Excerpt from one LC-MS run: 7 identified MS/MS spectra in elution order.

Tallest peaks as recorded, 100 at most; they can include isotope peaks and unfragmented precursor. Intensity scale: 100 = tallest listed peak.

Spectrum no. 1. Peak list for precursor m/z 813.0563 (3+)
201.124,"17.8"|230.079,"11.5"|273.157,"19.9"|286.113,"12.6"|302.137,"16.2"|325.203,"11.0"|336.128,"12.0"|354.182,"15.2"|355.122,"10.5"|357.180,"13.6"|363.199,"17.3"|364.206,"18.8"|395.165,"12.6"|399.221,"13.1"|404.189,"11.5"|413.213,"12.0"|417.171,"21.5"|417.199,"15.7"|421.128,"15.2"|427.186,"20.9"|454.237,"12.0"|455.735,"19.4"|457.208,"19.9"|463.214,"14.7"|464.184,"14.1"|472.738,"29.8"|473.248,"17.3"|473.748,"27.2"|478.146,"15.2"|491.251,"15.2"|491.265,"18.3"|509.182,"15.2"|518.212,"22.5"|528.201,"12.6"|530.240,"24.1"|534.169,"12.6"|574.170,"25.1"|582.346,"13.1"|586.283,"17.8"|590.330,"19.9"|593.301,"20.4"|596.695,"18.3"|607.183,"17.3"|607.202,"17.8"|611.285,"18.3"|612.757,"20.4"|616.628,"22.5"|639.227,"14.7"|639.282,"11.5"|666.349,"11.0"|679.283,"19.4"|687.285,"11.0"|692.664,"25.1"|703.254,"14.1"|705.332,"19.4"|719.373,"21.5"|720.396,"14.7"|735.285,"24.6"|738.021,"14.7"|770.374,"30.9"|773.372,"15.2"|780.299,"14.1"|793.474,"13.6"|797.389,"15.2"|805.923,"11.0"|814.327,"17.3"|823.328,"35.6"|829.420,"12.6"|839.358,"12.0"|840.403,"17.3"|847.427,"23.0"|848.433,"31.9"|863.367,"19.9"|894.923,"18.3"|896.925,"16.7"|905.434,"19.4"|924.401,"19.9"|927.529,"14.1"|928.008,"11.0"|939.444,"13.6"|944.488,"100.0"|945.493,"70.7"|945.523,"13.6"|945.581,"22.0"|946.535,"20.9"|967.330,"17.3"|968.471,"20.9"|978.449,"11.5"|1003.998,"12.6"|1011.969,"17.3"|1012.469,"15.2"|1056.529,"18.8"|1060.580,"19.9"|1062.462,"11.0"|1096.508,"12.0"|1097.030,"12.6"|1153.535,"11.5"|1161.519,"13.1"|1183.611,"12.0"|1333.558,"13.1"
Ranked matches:
- LDVSESKGC[+57.0215]MEEKPQEVQTSR | good
Theoretical neutral mass: 2436.1261 Da
Precursor error: +8.6 ppm
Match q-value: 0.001
Ion assignments:
201.12	a2
273.16	SKG internal
302.14	DVS internal
357.18	QEV internal
363.20	y3
472.74	y8²⁺
473.25	y4-H2O
478.15	GC[+57.0215]ME internal
491.25	y4
590.33	y5
719.37	y6
829.42	y7-H2O
847.43	y7
894.92	y15-H2O²⁺
924.40	b16²⁺
944.49	y8
945.49	y8 13C
1011.97	y17²⁺
1012.47	y17²⁺ 13C
1096.51	y19-NH3²⁺
1153.54	y20-H2O²⁺
1183.61	y10-H2O

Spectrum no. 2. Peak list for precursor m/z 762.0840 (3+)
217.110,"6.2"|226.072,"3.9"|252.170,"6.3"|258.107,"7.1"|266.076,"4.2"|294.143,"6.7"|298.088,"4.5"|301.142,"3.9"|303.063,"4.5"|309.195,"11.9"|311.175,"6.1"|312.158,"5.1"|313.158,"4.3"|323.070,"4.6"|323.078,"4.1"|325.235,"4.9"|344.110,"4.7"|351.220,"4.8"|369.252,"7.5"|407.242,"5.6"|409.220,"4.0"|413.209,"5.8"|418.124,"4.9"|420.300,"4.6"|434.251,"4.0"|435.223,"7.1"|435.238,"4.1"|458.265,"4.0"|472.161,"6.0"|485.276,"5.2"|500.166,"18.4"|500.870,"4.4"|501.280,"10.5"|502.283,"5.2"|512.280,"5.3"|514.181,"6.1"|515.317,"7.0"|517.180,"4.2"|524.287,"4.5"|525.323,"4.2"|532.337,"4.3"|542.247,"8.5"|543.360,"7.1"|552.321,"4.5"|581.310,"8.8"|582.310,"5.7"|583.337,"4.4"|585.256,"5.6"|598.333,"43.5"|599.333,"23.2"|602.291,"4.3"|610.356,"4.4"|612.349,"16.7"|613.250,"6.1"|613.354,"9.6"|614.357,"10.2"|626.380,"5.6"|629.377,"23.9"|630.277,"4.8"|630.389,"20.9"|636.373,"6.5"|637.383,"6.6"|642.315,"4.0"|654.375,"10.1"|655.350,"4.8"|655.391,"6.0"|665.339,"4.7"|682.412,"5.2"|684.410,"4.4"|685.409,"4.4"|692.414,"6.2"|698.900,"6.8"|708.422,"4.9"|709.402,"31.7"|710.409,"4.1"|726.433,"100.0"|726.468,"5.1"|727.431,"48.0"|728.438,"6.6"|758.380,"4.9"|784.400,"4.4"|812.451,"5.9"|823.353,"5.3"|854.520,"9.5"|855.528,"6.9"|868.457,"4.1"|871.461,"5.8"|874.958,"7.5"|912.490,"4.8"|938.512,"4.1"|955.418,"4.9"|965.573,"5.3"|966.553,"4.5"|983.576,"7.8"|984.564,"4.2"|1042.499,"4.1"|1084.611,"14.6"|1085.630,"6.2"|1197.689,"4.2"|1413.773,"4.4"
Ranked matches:
- LCCNPVKLSEITEKPPRTQK | good
Theoretical neutral mass: 2283.2079 Da
Precursor error: +9.7 ppm
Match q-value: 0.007
Ion assignments:
311.18	NPV internal
418.12	CCNP internal
458.27	KLSE internal
514.18	b5-NH3
612.35	y5-NH3
613.25	b6-NH3
613.35	y5-NH3 13C
629.38	y5
630.28	b6
655.35	y11-NH3²⁺
708.42	y6-H2O
709.40	y6-NH3
710.41	y6-NH3 13C
726.43	y6
727.43	y6 13C
728.44	y6 13C2
758.38	b7
854.52	y7
855.53	y7 13C
868.46	b16-NH3²⁺
871.46	b8
965.57	y8-H2O
966.55	y8-NH3
983.58	y8
1084.61	y9
1197.69	y10
1413.77	y12

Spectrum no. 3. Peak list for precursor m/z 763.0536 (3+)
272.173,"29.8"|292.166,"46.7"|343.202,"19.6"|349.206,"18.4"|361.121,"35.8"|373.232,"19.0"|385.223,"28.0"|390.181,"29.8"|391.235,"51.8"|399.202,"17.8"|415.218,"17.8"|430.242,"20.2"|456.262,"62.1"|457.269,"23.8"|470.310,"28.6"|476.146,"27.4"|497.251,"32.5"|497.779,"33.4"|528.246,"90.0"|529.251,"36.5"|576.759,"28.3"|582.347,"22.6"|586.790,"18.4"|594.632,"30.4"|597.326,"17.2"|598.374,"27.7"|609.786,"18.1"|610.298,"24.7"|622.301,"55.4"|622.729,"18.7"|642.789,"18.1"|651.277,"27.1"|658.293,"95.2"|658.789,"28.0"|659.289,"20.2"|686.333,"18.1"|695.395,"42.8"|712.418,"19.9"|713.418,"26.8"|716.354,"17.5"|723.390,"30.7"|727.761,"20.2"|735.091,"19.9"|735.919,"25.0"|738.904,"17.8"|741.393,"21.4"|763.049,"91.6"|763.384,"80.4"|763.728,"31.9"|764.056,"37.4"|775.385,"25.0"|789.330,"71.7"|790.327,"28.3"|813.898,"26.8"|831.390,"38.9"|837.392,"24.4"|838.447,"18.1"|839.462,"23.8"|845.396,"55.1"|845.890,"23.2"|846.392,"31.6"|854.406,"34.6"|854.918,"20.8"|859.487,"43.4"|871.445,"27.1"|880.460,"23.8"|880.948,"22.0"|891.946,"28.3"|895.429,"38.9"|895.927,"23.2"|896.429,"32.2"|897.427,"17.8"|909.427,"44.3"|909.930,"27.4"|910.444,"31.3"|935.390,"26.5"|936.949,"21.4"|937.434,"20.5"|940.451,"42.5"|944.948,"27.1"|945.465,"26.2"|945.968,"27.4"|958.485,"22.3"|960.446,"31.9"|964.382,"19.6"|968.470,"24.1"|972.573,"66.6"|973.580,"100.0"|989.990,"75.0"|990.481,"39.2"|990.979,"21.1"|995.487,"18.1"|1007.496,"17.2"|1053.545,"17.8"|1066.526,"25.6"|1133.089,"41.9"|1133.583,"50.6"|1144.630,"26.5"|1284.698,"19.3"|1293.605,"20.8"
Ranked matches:
- YKVDC[+57.0215]EAVRGDIFNQVVPR plus a sodium ion in place of a proton (+21.982 Da), site not determined | good
Ion assignments:
272.17	y2
292.17	b2
361.12	C[+57.0215]EA internal
373.23	b3-H2O
390.18	FNQ internal
391.24	b3
430.24	y7²⁺
456.26	EAVR internal
457.27	EAVR internal 13C
470.31	y4
528.25	b4
529.25	b4 13C
598.37	y5
658.29	b11²⁺
658.79	b11²⁺ 13C
659.29	b11²⁺ 13C2
695.40	y6-NH3
712.42	y6
735.92	y13²⁺
763.05	parent³⁺
763.38	parent³⁺ 13C
845.40	b14²⁺
845.89	b14²⁺ 13C
846.39	b14²⁺ 13C2
859.49	y7
871.45	y15-H2O²⁺
880.46	y15²⁺
909.43	b15²⁺
909.93	b15²⁺ 13C
940.45	y16-NH3²⁺
972.57	y8
989.99	y17-NH3²⁺
1053.55	y18-H2O²⁺
1144.63	y10

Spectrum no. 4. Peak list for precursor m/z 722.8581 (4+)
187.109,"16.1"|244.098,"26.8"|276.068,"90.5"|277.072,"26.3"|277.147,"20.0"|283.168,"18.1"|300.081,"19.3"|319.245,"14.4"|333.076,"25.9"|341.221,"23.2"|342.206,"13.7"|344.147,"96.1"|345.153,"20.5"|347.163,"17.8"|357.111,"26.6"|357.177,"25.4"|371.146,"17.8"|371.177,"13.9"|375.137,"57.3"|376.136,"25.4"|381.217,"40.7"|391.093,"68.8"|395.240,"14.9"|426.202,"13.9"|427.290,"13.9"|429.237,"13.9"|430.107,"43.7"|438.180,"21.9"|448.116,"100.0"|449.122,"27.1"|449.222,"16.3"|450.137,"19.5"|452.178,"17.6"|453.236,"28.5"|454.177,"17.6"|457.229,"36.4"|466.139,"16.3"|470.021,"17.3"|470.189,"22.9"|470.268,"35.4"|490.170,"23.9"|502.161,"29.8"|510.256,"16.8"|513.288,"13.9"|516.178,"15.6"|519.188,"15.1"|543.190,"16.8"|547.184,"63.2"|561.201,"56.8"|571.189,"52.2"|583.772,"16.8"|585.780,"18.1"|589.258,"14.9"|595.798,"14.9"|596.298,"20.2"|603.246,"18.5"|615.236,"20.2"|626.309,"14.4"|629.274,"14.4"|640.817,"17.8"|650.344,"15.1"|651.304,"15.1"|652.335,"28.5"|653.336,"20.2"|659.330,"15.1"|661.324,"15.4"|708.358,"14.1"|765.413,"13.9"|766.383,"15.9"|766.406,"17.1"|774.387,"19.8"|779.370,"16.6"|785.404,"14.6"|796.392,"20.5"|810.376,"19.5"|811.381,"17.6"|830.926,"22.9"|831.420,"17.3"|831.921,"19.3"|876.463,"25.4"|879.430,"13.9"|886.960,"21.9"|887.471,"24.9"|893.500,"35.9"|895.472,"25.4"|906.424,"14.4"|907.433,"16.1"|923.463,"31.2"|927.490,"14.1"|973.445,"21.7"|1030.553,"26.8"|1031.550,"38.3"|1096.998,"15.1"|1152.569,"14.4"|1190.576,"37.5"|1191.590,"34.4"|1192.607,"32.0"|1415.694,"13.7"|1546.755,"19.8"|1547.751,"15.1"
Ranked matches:
- DVELLGDC[+57.0215]DVIINELC[+57.0215]HRLGGEYAK | good
Theoretical neutral mass: 2887.3844 Da
Precursor error: +6.5 ppm
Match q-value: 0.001
Ion assignments:
187.11	a2
344.15	b3
345.15	b3 13C
381.22	y3
429.24	a4
457.23	b4
510.26	y4
595.80	y10²⁺
596.30	y10²⁺ 13C
652.34	y11²⁺
876.46	y8-NH3
886.96	y15²⁺
893.50	y8
927.49	y16-H2O²⁺
1030.55	y9
1152.57	b20-H2O²⁺
1190.58	y10
1415.69	y12-NH3
1546.76	y13
1547.75	y13 13C

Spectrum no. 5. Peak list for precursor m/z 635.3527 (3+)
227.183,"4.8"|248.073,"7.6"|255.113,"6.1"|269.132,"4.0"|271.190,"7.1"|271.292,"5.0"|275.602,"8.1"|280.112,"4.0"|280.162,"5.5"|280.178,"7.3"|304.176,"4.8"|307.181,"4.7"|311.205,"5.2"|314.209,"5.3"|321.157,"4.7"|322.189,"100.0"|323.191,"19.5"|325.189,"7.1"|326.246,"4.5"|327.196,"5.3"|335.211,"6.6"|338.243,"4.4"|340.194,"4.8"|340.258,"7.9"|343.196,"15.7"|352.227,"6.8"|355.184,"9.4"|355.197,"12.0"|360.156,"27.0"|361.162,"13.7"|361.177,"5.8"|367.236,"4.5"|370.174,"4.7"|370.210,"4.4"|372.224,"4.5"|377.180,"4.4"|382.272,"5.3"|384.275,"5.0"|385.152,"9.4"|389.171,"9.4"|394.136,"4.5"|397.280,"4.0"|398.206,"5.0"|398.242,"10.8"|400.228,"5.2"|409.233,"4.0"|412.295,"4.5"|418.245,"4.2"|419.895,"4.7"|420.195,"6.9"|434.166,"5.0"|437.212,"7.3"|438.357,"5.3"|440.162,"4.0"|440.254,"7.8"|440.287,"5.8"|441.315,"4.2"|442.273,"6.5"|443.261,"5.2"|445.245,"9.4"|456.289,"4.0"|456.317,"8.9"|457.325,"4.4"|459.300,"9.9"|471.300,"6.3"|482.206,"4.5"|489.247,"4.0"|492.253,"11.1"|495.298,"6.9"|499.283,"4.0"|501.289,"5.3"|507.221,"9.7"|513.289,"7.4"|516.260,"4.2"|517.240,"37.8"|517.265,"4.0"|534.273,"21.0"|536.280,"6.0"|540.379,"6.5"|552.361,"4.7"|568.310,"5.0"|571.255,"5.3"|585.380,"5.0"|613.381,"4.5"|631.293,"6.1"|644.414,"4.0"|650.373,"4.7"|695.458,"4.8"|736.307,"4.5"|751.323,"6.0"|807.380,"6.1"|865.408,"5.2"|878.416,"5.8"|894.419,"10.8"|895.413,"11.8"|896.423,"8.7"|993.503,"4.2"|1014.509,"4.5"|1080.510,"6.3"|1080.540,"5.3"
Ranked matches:
- IIVLTGAGVSVSCGIPDFR | good
Theoretical neutral mass: 1903.0237 Da
Precursor error: +6.6 ppm
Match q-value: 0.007
Ion assignments:
248.07	SCG internal
304.18	y2-H2O
314.21	VLT internal
322.19	y2
323.19	y2 13C
326.25	b3
360.16	PDF internal
361.16	PDF internal 13C
420.20	y3-NH3
437.21	y3
516.26	y4-H2O
517.24	y4-NH3
534.27	y4
540.38	b5
807.38	y7
894.42	y8
993.50	y9
1080.51	y10

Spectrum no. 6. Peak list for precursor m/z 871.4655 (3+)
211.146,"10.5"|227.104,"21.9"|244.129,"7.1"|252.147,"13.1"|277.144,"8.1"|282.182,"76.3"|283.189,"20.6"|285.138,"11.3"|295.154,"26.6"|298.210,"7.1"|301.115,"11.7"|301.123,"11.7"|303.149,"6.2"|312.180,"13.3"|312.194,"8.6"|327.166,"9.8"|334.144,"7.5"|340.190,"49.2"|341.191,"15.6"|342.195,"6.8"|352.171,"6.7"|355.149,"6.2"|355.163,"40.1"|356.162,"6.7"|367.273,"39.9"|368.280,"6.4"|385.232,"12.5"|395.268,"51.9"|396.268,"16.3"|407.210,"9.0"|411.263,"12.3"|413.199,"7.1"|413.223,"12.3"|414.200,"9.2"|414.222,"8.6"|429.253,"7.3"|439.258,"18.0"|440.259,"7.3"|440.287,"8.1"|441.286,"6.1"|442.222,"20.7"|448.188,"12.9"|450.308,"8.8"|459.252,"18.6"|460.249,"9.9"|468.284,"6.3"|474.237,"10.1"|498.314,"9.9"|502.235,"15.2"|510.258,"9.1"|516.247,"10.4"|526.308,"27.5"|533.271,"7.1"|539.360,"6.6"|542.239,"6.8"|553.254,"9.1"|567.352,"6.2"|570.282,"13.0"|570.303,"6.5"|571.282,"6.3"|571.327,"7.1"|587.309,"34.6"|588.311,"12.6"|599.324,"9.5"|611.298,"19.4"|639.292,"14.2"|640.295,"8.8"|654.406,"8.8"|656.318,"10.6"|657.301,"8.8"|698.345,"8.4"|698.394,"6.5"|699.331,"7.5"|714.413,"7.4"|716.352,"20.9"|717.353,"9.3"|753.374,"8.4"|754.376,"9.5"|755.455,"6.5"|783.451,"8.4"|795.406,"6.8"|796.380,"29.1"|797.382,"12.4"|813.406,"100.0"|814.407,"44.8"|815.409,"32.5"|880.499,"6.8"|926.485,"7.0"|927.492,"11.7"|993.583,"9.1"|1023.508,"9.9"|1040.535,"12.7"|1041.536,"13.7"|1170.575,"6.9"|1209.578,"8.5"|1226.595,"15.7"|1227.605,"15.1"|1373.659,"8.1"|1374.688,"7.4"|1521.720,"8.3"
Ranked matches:
- PLAIMKPEIVFFGENLPEQFHR | firm
Theoretical neutral mass: 2611.3621 Da
Precursor error: +4.8 ppm
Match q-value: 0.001
Ion assignments:
211.15	b2
227.10	PE internal
282.18	b3
283.19	b3 13C
285.14	FH internal
295.15	y2-NH3
301.12	GEN internal
312.18	y2
334.14	FGE internal
340.19	PEI internal
341.19	PEI internal 13C
342.20	PEI internal 13C2
352.17	FFG internal
355.16	PEQ internal
367.27	a4
368.28	a4 13C
395.27	b4
396.27	b4 13C
407.21	y6²⁺
413.20	QFH internal
414.20	GENL internal
429.25	LAIM internal
439.26	PEIV internal
440.26	PEIV internal 13C
442.22	y3-NH3
448.19	FGEN internal
459.25	y3
468.28	KPEI internal
498.31	a5
502.24	PEQF internal
526.31	b5
542.24	EQFH internal
570.28	y4-NH3
571.28	y4-NH3 13C
587.31	y4
588.31	y4 13C
639.29	PEQFH internal
640.30	PEQFH internal 13C
654.41	b6
698.35	y5-H2O
699.33	y5-NH3
716.35	y5
717.35	y5 13C
795.41	y6-H2O
796.38	y6-NH3
797.38	y6-NH3 13C
813.41	y6
814.41	y6 13C
815.41	y6 13C2
880.50	b8
926.49	y7
993.58	b9
1023.51	y8-NH3
1040.54	y8
1041.54	y8 13C
1209.58	y10-NH3
1226.60	y10
1227.61	y10 13C
1373.66	y11

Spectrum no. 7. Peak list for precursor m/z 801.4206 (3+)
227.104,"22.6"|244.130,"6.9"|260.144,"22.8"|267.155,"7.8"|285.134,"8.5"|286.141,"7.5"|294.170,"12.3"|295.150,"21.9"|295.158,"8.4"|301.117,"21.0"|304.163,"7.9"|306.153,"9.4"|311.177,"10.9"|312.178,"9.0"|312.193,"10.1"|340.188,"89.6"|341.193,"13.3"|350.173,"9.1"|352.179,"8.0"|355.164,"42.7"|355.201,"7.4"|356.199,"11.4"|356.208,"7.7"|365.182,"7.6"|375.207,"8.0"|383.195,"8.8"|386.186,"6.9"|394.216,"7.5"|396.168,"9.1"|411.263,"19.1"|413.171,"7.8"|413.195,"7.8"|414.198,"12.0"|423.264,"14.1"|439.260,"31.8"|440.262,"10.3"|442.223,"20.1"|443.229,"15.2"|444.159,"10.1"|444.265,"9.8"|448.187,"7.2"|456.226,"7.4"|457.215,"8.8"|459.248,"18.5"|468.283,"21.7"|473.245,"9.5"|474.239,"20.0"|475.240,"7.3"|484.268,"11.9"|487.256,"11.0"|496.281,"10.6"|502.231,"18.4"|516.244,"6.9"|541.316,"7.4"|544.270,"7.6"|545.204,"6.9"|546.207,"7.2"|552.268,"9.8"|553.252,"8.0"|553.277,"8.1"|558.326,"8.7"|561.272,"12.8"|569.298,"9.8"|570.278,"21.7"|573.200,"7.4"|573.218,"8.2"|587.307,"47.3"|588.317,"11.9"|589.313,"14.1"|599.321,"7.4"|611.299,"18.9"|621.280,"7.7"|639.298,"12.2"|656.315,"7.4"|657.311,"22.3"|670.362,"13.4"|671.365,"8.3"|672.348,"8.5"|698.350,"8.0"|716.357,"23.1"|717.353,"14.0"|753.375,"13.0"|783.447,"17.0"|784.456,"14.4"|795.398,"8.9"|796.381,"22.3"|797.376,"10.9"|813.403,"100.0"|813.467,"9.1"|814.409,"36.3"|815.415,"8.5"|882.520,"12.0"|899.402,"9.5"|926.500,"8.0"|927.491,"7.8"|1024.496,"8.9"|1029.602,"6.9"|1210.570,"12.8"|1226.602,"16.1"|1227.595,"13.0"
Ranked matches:
- AIMKPEIVFFGENLPEQFHR | firm
Theoretical neutral mass: 2401.2253 Da
Precursor error: +6.1 ppm
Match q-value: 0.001
Ion assignments:
294.17	y2-H2O
295.15	y2-NH3
301.12	GEN internal
340.19	PEI internal
341.19	PEI internal 13C
355.16	PEQ internal
355.20	KPE internal
394.22	VFF internal
413.20	QFH internal
414.20	GENL internal
439.26	PEIV internal
440.26	PEIV internal 13C
442.22	y3-NH3
444.27	b4
448.19	FGEN internal
459.25	y3
468.28	KPEI internal
502.23	PEQF internal
541.32	b5
569.30	y4-H2O
570.28	y4-NH3
587.31	y4
670.36	b6
671.37	b6 13C
716.36	y5
783.45	b7
784.46	b7 13C
795.40	y6-H2O
796.38	y6-NH3
813.40	y6
814.41	y6 13C
815.42	y6 13C2
882.52	b8
926.50	y7
1226.60	y10
1227.60	y10 13C

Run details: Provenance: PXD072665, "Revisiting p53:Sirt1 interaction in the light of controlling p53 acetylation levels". Sample from Homo sapiens. The sample: material: recombinant Sirt1; treatment: DSBU cross-linking; extract: AspN and trypsin digest. The digest was prepared with trypsin.